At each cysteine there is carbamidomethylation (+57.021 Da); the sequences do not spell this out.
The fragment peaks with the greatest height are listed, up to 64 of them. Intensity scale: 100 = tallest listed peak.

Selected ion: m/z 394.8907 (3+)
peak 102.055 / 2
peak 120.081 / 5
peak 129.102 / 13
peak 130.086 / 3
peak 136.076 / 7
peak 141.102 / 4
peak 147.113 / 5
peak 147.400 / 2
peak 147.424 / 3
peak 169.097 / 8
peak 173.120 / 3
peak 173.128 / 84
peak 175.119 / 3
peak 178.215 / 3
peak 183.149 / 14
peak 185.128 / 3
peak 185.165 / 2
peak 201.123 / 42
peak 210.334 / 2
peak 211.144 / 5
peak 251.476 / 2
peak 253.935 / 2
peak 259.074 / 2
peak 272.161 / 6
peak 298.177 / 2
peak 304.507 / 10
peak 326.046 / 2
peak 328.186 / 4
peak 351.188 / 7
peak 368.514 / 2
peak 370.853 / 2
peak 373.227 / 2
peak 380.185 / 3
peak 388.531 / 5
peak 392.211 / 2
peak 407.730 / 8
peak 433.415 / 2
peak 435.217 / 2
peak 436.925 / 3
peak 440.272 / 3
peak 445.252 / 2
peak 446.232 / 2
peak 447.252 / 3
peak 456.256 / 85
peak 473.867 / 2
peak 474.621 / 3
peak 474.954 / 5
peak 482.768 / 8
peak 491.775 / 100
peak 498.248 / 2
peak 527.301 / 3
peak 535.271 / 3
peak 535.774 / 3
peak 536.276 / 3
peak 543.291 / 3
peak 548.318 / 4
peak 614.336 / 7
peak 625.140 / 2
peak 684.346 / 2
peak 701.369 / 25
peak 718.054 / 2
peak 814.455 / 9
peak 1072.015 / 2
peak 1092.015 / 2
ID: SLAPISSSHRK
Certainty: secure
Modified residues: none
Formula: C50H87N17O16
Precursor mass error: -1.2 ppm
Observed mass: 1181.650 Da
Ion assignments:
| m/z | ion |
|---|---|
| 491.78 | y9^2+ |
| 456.26 | y8^2+ |
| 173.13 | a2 |
| 201.12 | b2 |
| 701.37 | y6 |
| 183.15 | internal PI-CO |
| 129.10 | y1-H2O |
| 304.51 | y8^3+ |
| 814.46 | y7 |
| 407.73 | y7^2+ |
| 482.77 | y9-H2O^2+ |
| 169.10 | internal AP |
| 351.19 | y6^2+ |
| 614.34 | y5 |
| 272.16 | b3 |
| 147.11 | y1 |
| 211.14 | internal PI |
| 328.19 | y9^3+ |
| 141.10 | internal AP-CO |
| 548.32 | y10^2+ |
| 447.25 | y8-H2O^2+ |
| 130.09 | y1-NH3 |
| 527.30 | y4 |
| 440.27 | y3 |
| 185.13 | internal LA |
| 684.35 | y6-NH3 |
| 298.18 | internal PIS |

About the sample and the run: Conditions of this sample: run type: standard. The experiment used HCD for fragmentation. Material: synthetic peptides.